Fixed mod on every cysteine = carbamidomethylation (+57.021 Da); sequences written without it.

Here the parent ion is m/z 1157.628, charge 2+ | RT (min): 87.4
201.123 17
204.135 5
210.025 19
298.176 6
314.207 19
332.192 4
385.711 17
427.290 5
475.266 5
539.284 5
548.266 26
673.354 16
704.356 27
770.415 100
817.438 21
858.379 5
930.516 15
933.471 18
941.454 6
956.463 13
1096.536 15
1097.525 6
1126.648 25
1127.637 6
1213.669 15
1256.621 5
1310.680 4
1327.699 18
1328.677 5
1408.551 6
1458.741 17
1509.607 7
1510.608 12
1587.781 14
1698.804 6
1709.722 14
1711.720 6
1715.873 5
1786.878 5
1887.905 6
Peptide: SILLTAQEMNSPVILGVSEGAGK (fairly confident, 90%)
Formula: C100H172N26O34S
Calculated monoisotopic mass: 2313.2250 Da
Intensity explained: 46%
Cleavages seen: 16 of 22
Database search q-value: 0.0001
Precursor neutral mass: 2313.241 Da
Fragment ions: {"b2": 201.12, "y2": 204.14, "b3": 314.21, "y4": 332.19, "b4": 427.29, "y6": 548.27, "y8": 704.36, "y9": 817.44, "y10": 930.52, "y12": 1126.65, "y13": 1213.67, "y14-NH3": 1310.68, "y14": 1327.70, "y15": 1458.74, "y16": 1587.78, "y17-NH3": 1698.80, "y17": 1715.87, "y18": 1786.88}

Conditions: Protease for the digest: trypsin. Run on Q Exactive HF.